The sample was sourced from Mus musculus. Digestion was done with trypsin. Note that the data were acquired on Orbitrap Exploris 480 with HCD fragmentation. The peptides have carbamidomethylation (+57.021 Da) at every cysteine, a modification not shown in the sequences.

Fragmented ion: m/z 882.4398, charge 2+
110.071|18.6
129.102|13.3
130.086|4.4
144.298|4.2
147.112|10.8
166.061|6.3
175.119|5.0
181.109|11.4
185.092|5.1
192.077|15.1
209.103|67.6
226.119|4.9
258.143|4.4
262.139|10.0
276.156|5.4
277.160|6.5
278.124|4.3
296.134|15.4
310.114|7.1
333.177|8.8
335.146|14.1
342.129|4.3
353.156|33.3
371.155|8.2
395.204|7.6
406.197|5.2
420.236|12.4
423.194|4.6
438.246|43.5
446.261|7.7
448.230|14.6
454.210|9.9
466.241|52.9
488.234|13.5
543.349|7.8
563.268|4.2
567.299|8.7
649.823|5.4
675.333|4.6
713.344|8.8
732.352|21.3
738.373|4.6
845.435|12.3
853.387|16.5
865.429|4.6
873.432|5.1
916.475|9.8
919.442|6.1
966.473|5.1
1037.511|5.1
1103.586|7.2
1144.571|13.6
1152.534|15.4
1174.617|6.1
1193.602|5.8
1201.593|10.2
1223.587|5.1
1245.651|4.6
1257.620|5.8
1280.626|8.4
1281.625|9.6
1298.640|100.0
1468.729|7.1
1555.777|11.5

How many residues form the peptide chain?
Peptide length = 18 residues.

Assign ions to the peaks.
147.11 [y1 +K], 262.14 [y2 +D], 333.18 [y3 +A], 446.26 [y4 +L], 675.33 [y6 +ND], 732.35 [y7 +G], 845.44 [y8 +L], 916.48 [y9 +A], 1144.57 [y11 +PM], 1201.59 [y12 +G], 1298.64 [y13 +P], 649.82 [y13++], 1555.78 [y16 +SGL], 209.10 [b2 +AH], 296.13 [b3 +S], 353.16 [b4 +G], 466.24 [b5 +L], 919.44 [b10], 129.10 [y1-H2O], 130.09 [y1-NH3], 1280.63 [y13-H2O], 1281.63 [y13-NH3], 278.12 [b3-H2O], 335.15 [b4-H2O], 448.23 [b5-H2O], 181.11 [a2], 438.25 [a5], 873.43 [p-H2O++], 258.14 [int(SGL)], 395.20 [int(HSGL)], 454.21 [int(PGPMA)], 567.30 [int(PGPMAL)], 110.07 [imm. H]

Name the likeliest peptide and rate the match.
AHSGLPGPMALGNDLADK (almost certain)

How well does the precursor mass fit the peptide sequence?
m/z (calc) = 882.4409; error = -1.2 ppm.